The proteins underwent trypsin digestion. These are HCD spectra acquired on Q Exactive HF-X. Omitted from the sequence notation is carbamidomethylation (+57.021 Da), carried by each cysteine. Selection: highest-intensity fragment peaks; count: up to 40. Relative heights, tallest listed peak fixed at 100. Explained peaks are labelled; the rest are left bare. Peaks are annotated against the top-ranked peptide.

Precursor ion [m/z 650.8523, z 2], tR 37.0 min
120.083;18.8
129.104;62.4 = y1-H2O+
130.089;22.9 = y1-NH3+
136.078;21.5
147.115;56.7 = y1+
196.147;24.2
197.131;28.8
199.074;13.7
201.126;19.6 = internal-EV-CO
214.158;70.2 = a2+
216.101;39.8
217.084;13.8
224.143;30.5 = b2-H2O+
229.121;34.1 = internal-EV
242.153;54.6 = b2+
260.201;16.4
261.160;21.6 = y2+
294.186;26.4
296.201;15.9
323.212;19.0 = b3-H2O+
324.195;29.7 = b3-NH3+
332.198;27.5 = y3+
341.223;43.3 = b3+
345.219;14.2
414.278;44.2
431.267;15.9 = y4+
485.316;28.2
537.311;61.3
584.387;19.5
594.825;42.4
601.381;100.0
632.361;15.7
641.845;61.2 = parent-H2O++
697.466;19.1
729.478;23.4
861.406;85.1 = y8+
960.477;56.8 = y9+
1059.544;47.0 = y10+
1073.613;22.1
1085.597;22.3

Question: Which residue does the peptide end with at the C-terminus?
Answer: K (lysine).

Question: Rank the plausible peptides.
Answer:
1. QLVVGDEEVANK (near certain, 99%)

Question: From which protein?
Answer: Threonine--tRNA ligase (thrS, A0A2X0S0J4, Brochothrix thermosphacta), residues 597 to 608.

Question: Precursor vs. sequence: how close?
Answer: Since the calculated m/z is 650.8408, the error works out to +17.7 ppm.

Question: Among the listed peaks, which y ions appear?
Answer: y1, y2, y3, y4, y8, y9 and y10.

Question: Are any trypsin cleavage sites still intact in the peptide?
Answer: No, none.